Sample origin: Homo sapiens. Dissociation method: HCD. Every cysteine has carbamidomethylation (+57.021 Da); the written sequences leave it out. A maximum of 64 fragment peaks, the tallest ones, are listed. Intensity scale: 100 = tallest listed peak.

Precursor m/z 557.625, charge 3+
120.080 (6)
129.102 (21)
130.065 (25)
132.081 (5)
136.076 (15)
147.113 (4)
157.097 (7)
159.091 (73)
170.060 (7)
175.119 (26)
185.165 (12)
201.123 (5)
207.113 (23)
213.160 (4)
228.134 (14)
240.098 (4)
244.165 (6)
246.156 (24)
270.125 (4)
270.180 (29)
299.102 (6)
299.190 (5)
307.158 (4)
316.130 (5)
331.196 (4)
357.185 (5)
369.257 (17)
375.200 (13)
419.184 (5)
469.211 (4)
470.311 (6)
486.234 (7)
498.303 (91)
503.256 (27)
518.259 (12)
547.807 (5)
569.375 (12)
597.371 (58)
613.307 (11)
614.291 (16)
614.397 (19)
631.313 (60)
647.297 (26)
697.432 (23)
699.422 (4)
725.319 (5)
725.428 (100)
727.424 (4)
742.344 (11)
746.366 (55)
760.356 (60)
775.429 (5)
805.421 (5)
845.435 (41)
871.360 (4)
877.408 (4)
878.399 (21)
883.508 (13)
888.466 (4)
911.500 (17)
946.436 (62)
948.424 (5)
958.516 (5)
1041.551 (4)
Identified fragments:
- y1, 175.119
- y2, 246.156
- y3, 375.200
- y4, 503.256
- y5, 631.313
- y6, 760.356
- y7, 946.436
- b3, 369.257
- b4, 498.303
- b5, 597.371
- b5^2, 299.190
- b6, 725.428
- b7, 911.500
- y3-18, 357.185
- y4-17, 486.234
- y5-18, 613.307
- y5-17, 614.291
- y5-18^2, 307.158
- y6-18, 742.344
- a4, 470.311
- a5, 569.375
- a6, 697.432
- a7, 883.508
- int LV-28, 185.165
- int LV, 213.160
- int VQ, 228.134
- int WE, 316.130
- imm W, 159.091
Matches:
- RLVEVQWEQQEAR, 99%
Molecular formula: C72H115N23O23 | Calculated monoisotopic mass: 1669.8536 Da | Explained intensity: 66% | Bond coverage: 10 of 12 | Species: Homo sapiens | Residues whose order the peaks leave open: R1-V3